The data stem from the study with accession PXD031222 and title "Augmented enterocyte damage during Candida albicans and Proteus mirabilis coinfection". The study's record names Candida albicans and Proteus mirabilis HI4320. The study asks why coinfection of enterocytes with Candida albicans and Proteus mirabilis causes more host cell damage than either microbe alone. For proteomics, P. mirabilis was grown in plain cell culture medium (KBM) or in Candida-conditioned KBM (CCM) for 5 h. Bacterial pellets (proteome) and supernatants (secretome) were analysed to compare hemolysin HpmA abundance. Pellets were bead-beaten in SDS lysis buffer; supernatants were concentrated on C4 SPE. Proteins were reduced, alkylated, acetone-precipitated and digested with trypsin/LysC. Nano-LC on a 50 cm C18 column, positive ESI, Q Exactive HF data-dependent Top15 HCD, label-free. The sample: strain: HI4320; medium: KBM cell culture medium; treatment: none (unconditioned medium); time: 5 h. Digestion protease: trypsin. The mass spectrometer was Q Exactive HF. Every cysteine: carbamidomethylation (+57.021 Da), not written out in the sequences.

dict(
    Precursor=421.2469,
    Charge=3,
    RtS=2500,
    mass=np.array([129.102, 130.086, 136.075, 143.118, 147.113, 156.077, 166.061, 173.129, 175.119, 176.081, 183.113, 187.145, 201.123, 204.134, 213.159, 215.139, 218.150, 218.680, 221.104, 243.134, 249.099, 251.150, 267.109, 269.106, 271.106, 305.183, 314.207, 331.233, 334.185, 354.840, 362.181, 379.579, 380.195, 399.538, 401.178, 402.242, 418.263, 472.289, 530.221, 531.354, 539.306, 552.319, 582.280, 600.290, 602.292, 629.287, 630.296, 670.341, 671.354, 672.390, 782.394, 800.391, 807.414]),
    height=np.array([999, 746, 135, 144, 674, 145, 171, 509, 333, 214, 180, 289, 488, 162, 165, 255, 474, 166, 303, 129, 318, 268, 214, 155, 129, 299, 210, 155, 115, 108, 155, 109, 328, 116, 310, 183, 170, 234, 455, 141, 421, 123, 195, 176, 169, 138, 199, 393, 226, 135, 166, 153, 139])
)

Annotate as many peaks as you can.
* 147.113 = y1
* 218.150 = y2
* 331.233 = y3
* 531.354 = y5
* 267.109 = b2
* 380.195 = b3
* 129.102 = y1-H2O
* 130.086 = y1-NH3
* 201.123 = y2-NH3
* 314.207 = y3-NH3
* 249.099 = b2-H2O
* 362.181 = b3-H2O
* 600.290 = b5-H2O

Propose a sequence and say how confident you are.
EHLHTLSLIAK (0.99)
Looks chimeric with: REDEVIVLTGK (3+, m/z 420.24): y2 204.134, y3 305.183, b3 401.178, y4 418.263, b4 530.221, b5 629.287